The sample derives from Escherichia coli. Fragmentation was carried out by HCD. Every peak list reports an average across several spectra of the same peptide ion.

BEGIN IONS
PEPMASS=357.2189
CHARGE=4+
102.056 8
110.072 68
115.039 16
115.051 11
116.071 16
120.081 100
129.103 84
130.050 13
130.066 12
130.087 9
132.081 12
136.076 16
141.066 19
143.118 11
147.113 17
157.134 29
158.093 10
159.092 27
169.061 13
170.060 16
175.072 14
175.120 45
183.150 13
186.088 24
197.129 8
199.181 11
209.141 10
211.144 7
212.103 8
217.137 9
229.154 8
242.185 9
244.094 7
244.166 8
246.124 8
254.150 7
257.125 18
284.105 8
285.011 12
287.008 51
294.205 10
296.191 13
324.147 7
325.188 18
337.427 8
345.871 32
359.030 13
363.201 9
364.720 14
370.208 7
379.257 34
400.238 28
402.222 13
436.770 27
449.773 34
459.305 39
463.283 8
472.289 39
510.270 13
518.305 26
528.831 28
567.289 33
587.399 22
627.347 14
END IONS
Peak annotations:
a2: 158.09
b2-NH3: 169.06
y1: 175.12
b2: 186.09
ADG internal: 244.09
b3: 257.13
y5 2+: 294.21
b4: 370.21
y7 2+: 379.26
y8 2+: 436.77
y4: 459.31
y9-H2O 2+: 463.28
y9 2+: 472.29
y10 2+: 528.83
y5: 587.40
Peptide call: ANALLADGLKGVKR
Reliability: 99%
Modifications: none; Formula: C62H112N20O18; Calculated mass: 1424.8463 Da; From protein: Phosphoglucomutase (pgm, P36938); Taxon: Escherichia coli; Stretches of unproven order: A1-N2, G8-L9, G11-K13